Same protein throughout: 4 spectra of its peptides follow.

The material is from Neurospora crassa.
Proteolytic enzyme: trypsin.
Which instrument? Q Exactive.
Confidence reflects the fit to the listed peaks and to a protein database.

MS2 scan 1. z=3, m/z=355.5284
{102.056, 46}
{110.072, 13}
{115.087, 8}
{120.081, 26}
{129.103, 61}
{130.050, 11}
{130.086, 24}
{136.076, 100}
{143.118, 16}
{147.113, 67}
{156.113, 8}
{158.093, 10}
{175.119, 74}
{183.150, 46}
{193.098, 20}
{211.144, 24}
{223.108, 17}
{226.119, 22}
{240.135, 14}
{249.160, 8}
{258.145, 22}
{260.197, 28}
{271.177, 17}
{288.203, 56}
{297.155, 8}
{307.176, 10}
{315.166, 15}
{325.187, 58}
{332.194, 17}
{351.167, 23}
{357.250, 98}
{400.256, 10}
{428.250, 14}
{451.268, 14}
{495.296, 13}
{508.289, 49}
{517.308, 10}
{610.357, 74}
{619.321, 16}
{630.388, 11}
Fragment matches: Imm-Y (136.076); y1 (175.119); y2 (288.203); y4 (508.289); Imm-E (102.056); b2 (258.145); y2-17 (271.177); y5-18 (619.321); b3 (315.166); y3 (451.268); b2-18 (240.135); b4 (428.250); y1-17 (158.093); a4 (400.256); b3-18 (297.155)
Interpretation: KEGIEGYIR 99%

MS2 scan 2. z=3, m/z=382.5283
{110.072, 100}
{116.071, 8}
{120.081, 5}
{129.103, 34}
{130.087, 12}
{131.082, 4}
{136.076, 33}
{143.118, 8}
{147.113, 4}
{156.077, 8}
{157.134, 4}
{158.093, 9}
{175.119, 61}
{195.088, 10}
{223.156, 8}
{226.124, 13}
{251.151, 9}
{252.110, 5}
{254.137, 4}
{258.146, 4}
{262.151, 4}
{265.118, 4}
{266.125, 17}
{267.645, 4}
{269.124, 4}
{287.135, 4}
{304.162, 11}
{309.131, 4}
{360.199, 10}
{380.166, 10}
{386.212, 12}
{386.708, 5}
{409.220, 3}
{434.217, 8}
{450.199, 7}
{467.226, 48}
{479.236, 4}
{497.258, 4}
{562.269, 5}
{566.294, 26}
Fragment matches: Imm-H (110.072); y1 (175.119); y3 (467.226); Imm-Y (136.076); y4 (566.294); b3 (266.125); y2 (304.162); b4 (380.166); int(GH) (195.088); y1-17 (158.093); y3-17 (450.199); int(HN) (252.110); b6-18 (562.269); y2-17 (287.135); b5 (479.236); int(GHN) (309.131)
Interpretation: AGHNVTVYER 99%

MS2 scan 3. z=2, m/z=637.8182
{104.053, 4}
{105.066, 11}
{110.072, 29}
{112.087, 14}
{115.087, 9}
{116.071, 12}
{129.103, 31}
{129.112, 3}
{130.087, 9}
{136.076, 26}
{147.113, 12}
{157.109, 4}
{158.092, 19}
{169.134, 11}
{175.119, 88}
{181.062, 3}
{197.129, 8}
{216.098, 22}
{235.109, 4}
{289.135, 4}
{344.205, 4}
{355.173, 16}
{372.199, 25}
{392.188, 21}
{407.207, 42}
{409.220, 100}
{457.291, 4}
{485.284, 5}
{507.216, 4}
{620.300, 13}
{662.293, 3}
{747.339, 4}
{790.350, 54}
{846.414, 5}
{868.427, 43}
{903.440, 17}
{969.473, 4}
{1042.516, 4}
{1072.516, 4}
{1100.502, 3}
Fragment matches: y1 (175.119); y7 (790.350); b8 (868.427); y3 (407.207); b3 (372.199); b2 (216.098); y1-17 (158.092); y8 (903.440); b3-17 (355.173); Imm-R-17 (112.087); b4 (485.284); a3 (344.205); a4 (457.291); y2-17 (289.135); Imm-M (104.053); y9-17 (1042.516); b9 (969.473); y1-18 (157.109); Imm-R (129.112)
Interpretation: SQRLPNGDTMR 99%

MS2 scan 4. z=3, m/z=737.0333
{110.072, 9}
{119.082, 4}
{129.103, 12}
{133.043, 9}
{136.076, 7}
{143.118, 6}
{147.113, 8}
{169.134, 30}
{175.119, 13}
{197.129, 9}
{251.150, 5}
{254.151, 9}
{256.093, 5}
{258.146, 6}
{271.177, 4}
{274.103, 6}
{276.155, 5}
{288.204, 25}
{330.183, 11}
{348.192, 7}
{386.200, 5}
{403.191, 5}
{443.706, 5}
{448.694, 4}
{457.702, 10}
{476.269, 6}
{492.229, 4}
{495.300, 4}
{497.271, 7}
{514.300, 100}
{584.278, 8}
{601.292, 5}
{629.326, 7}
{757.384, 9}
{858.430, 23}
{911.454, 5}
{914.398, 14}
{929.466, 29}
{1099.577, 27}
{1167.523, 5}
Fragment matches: y4 (514.300); int(PV-28) (169.134); y8 (929.466); y10 (1099.577); y2 (288.204); y7 (858.430); b7 (914.398); y1 (175.119); b7^2 (457.702); Imm-H (110.072); int(PVG) (254.151); Imm-C(cam) (133.043); int(PV) (197.129); y6 (757.384); b10^2 (584.278); y4-17 (497.271); y5 (629.326); y8-18 (911.454); int(HL) (251.150); b7-18^2 (448.694); y2-17 (271.177)
Interpretation: KC[Carbamidomethyl]HLNTC[Carbamidomethyl]PVGIATQDPELR 99%

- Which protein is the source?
  Glutamate synthase [NADH] (en(am)-2, V5IN94).